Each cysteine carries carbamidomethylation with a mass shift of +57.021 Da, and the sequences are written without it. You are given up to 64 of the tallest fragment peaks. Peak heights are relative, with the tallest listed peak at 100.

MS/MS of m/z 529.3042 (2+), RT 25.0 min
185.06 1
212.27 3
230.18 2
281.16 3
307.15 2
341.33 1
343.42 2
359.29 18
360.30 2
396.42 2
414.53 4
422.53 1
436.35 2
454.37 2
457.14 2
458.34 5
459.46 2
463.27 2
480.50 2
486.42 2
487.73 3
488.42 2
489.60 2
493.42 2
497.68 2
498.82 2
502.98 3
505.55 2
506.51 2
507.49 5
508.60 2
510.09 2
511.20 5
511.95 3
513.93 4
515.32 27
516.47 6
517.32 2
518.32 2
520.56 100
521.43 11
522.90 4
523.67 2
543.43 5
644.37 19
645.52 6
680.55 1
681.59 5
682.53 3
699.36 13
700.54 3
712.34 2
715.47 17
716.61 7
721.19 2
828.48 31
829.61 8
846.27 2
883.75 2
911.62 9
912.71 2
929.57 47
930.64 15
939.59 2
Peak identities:
ion	m/z
y3 +PSR	359.29
y4 +V	458.34
y5 +G	515.32
y6 +E	644.37
y7 +A	715.47
y8 +L	828.48
y9 +T	929.57
b2 +KT	230.18
b3 +L	343.42
b5 +AE	543.43
b7 +GV	699.36
y9-H2O	911.62
b2-H2O	212.27
b4-H2O	396.42
b7-H2O	681.59
precursor-H2O++	520.56
y3 isotope	360.30
y4 isotope	459.46
y5 isotope	516.47
y6 isotope	645.52
b7 isotope	700.54
y7 isotope	716.61
y8 isotope	829.61
y9-H2O isotope	912.71
y9 isotope	930.64
Peptide matches:
1) KTLAEGVPSR - confident, 99%
Modified residues: none
Matched intensity: 78%
Cleavages seen: 7 of 9
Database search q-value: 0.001
Peptide ends: one end was not made by the enzyme

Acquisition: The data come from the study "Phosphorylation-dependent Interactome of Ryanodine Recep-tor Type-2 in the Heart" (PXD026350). Sample from Mus musculus. Conditions of this sample: material: heart ventricle lysate; treatment: anti-RyR2 antibody. Proteins were subjected to digestion with trypsin. Instrument used: LTQ Orbitrap Discovery. Fragmentation used: CID. Fragments were measured at unit resolution, so match them within 0.5 m/z.